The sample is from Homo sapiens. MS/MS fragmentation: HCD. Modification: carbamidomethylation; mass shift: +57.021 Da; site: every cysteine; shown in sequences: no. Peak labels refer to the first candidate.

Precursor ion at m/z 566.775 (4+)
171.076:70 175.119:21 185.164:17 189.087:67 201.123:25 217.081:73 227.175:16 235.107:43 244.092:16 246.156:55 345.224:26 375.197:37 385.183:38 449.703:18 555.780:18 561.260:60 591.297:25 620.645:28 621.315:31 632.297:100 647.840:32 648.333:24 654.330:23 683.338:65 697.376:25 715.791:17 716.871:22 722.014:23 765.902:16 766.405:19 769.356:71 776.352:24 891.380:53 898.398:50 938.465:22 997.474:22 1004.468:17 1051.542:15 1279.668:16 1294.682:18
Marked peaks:
175.119  y1
189.087  a2
217.081  b2
246.156  y2
375.197  y3
385.183  y7^2+
449.703  y8^2+
555.780  y10^2+
561.260  y5
591.297  y11^2+
620.645  y17^3+
632.297  y6
647.840  y12^2+
654.330  y18^3+
683.338  y19^3+
697.376  y13^2+
765.902  y14^2+
766.405  y14^2+ 13C
769.356  y7
898.398  y8
997.474  y9
1294.682  y12
Putative peptide: TDSTAEEHVLALVEHAADEAR
Confidence: 0.99
Mods: none
Elemental formula: C94H150N28O37
Monoisotopic mass: 2263.0717 Da
Share of listed intensity explained: 65%
Source protein: Bromodomain-containing protein 9 (BRD9, Q9H8M2)
Organism: Homo sapiens
Measured neutral mass: 2263.071 Da